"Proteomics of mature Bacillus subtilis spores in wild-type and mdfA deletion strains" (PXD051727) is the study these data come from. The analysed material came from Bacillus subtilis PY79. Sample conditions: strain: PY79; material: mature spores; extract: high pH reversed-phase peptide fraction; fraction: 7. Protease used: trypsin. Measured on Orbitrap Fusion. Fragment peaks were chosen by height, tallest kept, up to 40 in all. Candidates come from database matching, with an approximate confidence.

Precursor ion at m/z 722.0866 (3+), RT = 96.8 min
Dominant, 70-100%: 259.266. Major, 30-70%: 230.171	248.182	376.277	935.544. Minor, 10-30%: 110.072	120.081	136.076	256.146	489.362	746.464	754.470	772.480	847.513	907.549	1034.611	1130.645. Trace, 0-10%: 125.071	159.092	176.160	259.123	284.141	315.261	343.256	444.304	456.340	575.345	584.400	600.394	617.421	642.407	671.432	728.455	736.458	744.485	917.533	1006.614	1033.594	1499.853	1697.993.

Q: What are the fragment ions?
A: y_1 +K[+229.1629] 376.277 | y_2 +L 489.362 | y_3 +Q 617.421 | y_4 +E 746.464 | y_5 +T 847.513 | y_6 +W 1033.594 | y_7 +P 1130.645 | b_1 +[+229.1629]-L 343.256 | b_2 +L 456.340 | b_3 +Q 584.400 | b_4 +S 671.432 | b_5 +T 772.480 | b_6 +Y 935.544 | b_7 +V 1034.611 | y_3-NH3 600.394 | y_4-H2O 728.455 | b_5-H2O 754.470 | b_6-H2O 917.533 | a_1 315.261 | a_5 744.485 | a_6 907.549 | a_7 1006.614 | int(PW-CO) 256.146 | int(PW) 284.141 | immonium Y 136.076 | immonium W 159.092 | whole tag 230.171

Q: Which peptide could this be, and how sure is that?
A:
#1 [+229.1629]-LLQSTYVPWTEQLK[+229.1629] - 0.99

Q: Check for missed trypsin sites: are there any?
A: Missed cleavages: none.

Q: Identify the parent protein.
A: Spore coat protein I (cotI, O34656), residues 217 to 230.

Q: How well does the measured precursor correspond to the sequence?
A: We calculate m/z 722.0855, so the error is +1.6 ppm.